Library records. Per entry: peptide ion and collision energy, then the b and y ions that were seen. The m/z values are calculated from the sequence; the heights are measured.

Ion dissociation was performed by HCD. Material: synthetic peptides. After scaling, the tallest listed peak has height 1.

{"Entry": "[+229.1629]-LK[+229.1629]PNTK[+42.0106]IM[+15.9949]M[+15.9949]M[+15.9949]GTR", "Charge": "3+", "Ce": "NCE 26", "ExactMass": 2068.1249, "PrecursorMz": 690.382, "peakList": {"175.119": [0.170, "y1"], "276.167": [0.020, "y2"], "333.188": [0.070, "y3"], "343.254": [0.170, "b1"], "350.760": [1.000, "b2++"], "399.286": [0.030, "b3++"], "444.193": [0.030, "y7++"], "456.308": [0.170, "b4++"], "480.223": [0.030, "y4"], "506.831": [0.200, "b5++"], "591.884": [0.670, "b6++"], "627.259": [0.040, "y5"], "700.512": [0.170, "b2"], "721.944": [0.100, "b8++"], "774.294": [0.060, "y6"], "795.462": [0.040, "b9++"], "863.946": [0.060, "y12++"], "868.979": [0.030, "b10++"], "887.378": [0.060, "y7"], "911.608": [0.030, "b4"], "948.014": [0.030, "b12++"], "1369.627": [0.030, "y11"]}}

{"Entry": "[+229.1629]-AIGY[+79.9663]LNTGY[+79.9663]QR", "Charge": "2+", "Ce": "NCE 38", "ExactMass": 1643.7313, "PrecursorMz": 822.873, "peakList": {"175.119": [0.660, "y1"], "301.207": [1.000, "b1"], "303.178": [0.120, "y2"], "414.291": [0.520, "b2"], "471.313": [0.220, "b3"], "546.207": [0.060, "y3"], "603.229": [0.150, "y4"], "704.276": [0.150, "y5"], "714.343": [0.240, "b4"], "818.319": [0.090, "y6"], "827.427": [0.110, "b5"], "931.403": [0.090, "y7"], "941.469": [0.150, "b6"], "1042.517": [0.030, "b7"], "1231.454": [0.110, "y9"], "1342.568": [0.030, "b9"], "1344.538": [0.060, "y10"], "1470.627": [0.080, "b10"]}}

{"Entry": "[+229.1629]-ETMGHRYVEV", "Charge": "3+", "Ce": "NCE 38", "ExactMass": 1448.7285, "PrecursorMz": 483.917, "peakList": {"118.086": [0.210, "y1"], "247.129": [0.020, "y2"], "359.213": [0.160, "b1"], "401.714": [0.030, "y6++"], "460.260": [0.440, "b2"], "471.245": [1.000, "b6++"], "552.777": [0.430, "b7++"], "591.301": [0.090, "b3"], "602.311": [0.310, "b8++"], "648.322": [0.170, "b4"], "665.362": [0.070, "y5"], "666.832": [0.270, "b9++"], "785.381": [0.040, "b5"], "802.421": [0.070, "y6"], "859.442": [0.080, "y7"]}}

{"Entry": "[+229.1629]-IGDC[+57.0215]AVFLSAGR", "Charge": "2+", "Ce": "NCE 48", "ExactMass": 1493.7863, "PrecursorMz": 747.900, "peakList": {"175.119": [0.940, "y1"], "232.140": [0.240, "y2"], "303.178": [0.220, "y3"], "343.254": [0.420, "b1"], "390.210": [0.280, "y4"], "400.276": [0.210, "b2"], "503.294": [0.150, "y5"], "515.303": [1.000, "b3"], "650.362": [0.130, "y6"], "675.333": [0.680, "b4"], "746.370": [0.940, "b5"], "749.430": [0.060, "y7"], "820.468": [0.050, "y8"], "845.439": [0.400, "b6"], "980.498": [0.230, "y9"], "992.507": [0.090, "b7"], "1152.547": [0.070, "y11"], "1320.682": [0.030, "b11"]}}

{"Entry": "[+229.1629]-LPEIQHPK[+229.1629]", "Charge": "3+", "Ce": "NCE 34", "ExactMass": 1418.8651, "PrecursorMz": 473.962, "peakList": {"237.168": [0.080, "y2++"], "305.697": [0.100, "y3++"], "343.254": [0.150, "b1"], "376.276": [0.130, "y1"], "426.269": [0.020, "y5++"], "473.328": [1.000, "y2"], "539.316": [0.040, "y7++"], "569.350": [0.260, "b3"], "610.387": [0.050, "y3"], "682.434": [0.150, "b4"], "810.492": [0.210, "b5"]}}